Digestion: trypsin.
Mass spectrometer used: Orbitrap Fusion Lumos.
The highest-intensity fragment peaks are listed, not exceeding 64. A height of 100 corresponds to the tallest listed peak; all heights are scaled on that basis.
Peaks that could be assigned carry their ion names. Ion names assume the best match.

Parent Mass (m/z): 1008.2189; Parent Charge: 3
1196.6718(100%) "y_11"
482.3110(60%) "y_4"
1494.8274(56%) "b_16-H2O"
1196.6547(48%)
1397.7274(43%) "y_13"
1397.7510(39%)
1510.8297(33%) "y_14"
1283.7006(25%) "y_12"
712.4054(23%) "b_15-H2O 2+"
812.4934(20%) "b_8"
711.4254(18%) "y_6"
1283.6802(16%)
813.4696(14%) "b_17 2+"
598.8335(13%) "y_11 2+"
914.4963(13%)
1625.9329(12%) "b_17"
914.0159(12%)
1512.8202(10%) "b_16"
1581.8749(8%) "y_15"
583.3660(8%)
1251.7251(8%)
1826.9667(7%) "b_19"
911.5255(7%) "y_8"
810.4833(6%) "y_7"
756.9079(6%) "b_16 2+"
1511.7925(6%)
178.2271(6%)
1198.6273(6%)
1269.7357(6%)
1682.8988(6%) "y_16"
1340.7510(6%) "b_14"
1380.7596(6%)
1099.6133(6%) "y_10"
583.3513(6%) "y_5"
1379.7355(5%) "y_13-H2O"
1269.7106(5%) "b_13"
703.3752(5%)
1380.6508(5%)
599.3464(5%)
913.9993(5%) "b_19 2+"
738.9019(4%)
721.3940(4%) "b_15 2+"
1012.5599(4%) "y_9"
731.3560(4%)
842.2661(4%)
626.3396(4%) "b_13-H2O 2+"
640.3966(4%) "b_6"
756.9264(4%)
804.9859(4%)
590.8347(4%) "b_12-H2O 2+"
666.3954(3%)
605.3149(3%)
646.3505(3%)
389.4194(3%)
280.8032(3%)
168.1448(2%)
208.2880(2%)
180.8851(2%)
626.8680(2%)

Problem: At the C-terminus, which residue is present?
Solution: Arginine (R)

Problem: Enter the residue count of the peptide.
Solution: 30 amino acid residues.

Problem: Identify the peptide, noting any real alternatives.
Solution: KPTVTIATPTSTAATAINSPSTTVQTPPIR, 0.99

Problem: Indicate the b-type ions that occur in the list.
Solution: b6, b8, b13, b14, b15, b16, b17 and b19.

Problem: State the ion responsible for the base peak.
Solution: The peak at m/z 1196.6718 is the ion y_11, which here means the last 11 residues (PSTTVQTPPIR), charge 1+.